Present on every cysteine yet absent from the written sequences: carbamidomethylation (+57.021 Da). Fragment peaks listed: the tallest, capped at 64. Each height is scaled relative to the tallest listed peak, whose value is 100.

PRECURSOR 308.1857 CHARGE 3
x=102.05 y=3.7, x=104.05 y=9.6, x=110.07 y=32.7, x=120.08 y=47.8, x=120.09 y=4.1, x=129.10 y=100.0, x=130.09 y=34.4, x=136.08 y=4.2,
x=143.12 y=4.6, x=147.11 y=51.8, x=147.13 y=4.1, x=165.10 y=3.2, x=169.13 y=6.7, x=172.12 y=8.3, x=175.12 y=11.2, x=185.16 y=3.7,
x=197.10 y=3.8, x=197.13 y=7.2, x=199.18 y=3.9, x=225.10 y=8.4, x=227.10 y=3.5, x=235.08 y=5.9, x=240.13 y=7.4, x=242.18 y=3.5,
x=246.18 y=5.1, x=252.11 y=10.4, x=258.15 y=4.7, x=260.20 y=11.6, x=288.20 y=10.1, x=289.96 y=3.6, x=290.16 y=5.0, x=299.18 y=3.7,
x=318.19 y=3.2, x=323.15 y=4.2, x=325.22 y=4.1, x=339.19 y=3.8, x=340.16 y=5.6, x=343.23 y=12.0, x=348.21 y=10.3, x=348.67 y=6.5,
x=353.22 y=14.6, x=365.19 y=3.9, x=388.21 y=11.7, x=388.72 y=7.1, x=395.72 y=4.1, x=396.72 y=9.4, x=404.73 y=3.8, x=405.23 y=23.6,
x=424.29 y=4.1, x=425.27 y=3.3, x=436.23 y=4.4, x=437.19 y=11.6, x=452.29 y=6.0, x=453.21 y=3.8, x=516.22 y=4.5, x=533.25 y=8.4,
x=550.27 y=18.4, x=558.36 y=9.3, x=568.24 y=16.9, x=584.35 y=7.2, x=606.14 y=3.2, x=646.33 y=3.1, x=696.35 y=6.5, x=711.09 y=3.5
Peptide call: LNHANIIK (secure, 99%)
Modifications: none
Molecular formula: C41H71N13O11
Share of listed intensity explained: 52%
Bonds covered: 7 of 7
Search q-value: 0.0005
Residues the ladder does not order: none
Identified fragments: 110.07 [H immonium]; 129.10 [y1-H2O+]; 130.09 [y1-NH3+]; 147.11 [y1+]; 242.18 [y2-H2O+]; 260.20 [y2+]; 323.15 [int(NHA)]; 348.21 [y6++]; 365.19 [b3+]; 388.72 [b7++]; 396.72 [y7-NH3++]; 405.23 [y7++]; 436.23 [b4+]; 437.19 [int(NHAN)]; 533.25 [b5-NH3+]; 550.27 [b5+]; 558.36 [y5+]; 646.33 [b6-NH3+]

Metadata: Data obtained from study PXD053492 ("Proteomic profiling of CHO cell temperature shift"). Sample organism: Cricetulus griseus. Conditions of this sample: strain: CHO-K1 (monoclonal antibody producing); material: cells; medium: SFM-II; treatment: 37 °C (no shift). Digestion enzyme: trypsin. Mass spectrometer: Orbitrap Eclipse. Fragmentation method: HCD.